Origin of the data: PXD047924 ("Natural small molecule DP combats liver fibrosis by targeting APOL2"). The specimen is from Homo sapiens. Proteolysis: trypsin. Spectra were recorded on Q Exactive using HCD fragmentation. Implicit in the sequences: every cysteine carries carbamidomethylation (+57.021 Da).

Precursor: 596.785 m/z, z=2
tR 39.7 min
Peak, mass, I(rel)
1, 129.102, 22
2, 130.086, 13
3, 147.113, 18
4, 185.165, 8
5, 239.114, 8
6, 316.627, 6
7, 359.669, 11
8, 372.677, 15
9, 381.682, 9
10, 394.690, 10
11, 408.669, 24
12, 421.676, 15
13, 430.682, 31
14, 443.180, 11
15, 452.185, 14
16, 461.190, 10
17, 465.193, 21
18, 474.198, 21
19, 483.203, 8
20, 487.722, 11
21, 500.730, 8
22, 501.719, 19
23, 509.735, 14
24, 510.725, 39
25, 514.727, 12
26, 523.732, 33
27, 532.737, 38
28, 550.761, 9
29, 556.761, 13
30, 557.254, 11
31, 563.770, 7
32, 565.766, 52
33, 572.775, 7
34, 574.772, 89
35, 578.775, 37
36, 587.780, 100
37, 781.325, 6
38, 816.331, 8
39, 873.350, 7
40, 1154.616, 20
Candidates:
1. HTLNQIDSVK and a calcium ion in place of two protons (+37.947 Da), position not fixed by the fragments: 40%
Observed mass: 1191.555 Da
Peak annotations: 129.102 [y1-18]; 130.086 [y1-17]; 147.113 [y1]; 239.114 [b2]; 421.676 [b7-18^2+]; 430.682 [b7^2+]; 465.193 [b8-18^2+]; 474.198 [b8^2+]; 514.727 [b9-18^2+]; 523.732 [b9^2+]; 587.780 [precursor-18^2+]